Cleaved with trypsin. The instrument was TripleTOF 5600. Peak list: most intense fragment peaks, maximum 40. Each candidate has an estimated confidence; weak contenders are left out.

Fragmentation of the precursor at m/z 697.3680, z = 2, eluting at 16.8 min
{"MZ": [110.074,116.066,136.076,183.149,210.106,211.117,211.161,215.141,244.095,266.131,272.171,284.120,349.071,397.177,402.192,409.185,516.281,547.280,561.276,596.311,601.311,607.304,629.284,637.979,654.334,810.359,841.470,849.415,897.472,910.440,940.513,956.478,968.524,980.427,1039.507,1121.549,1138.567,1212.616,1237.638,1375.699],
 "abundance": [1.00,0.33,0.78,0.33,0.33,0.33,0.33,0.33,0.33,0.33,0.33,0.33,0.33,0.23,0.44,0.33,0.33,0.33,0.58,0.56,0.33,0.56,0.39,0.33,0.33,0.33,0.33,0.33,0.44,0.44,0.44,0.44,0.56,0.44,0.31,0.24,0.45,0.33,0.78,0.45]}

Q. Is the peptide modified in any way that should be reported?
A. No, none.

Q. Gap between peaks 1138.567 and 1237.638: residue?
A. Gap of 99.071 observed, consistent with residue mass 99.068 for valine (V).

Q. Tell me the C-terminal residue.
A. R = arginine.

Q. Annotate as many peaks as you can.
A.
y(9)	910.440
y(10) +E	1039.507
y(11) +V	1138.567
y(12) +V	1237.638
b(8)	897.472
b(9) +A	968.524
y(11)-NH3	1121.549
y(11)-NH3^2	561.276
b(5)-NH3	596.311
b(12)-H2O^2	601.311
immonium H	110.074

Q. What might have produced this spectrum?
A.
1. RVVEEVANAHGGR (near certain)

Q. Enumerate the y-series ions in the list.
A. y9, y10, y11 and y12.

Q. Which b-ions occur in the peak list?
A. b8 and b9.

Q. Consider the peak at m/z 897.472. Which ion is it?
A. m/z 897.472 is assigned as b(8), that is, the first 8 residues (RVVEEVAN), charge 1+.

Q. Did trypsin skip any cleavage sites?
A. The enzyme failed to cut after R1, giving a count of 1.